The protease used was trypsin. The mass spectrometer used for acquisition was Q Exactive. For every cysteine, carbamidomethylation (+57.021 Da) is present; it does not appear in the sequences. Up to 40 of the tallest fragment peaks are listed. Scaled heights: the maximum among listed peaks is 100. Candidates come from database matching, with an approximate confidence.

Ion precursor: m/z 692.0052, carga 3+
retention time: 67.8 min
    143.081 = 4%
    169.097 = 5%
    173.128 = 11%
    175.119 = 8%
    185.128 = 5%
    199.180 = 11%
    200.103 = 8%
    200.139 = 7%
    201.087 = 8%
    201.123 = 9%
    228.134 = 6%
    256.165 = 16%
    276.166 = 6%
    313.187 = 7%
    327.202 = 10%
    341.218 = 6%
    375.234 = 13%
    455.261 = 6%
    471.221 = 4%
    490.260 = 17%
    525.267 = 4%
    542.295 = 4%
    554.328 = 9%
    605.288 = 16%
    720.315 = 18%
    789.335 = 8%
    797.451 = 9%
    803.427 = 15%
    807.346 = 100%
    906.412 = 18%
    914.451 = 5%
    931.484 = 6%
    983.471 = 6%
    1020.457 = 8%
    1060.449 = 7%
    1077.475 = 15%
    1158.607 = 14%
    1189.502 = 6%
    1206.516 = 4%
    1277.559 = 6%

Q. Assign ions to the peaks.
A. 175.12 y1, 276.17 y2, 375.23 y3, 490.26 y4, 605.29 y5, 720.32 y6, 807.35 y7, 906.41 y8, 1020.46 y9, 1077.48 y10, 1206.52 y11, 1277.56 y12, 143.08 b2, 256.17 b3, 327.20 b4, 455.26 b5, 554.33 b6, 797.45 b9, 789.34 y7-H2O, 1060.45 y10-NH3, 1189.50 y11-NH3, 173.13 internal-VT-CO, 185.13 internal-AI, 200.10 internal-AQ, 200.14 internal-QV-CO, 201.09 internal-AE, 201.12 internal-VT, 228.13 internal-QV, 313.19 internal-IAQ

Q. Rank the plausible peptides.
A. AAIAQVSGVAEGNVSDDDVTR [almost certain]

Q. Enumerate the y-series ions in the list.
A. y1, y2, y3, y4, y5, y6, y7, y8, y9, y10, y11 and y12.

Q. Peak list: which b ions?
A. b2, b3, b4, b5, b6 and b9.

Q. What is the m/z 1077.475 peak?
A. m/z 1077.475: y10, the last 10 residues (GNVSDDDVTR), charge 1+.

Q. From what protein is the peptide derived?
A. Ubiquinol-cytochrome c reductase core protein 2a (LOC127356605, A0A8C4GW69), residues 359 to 379.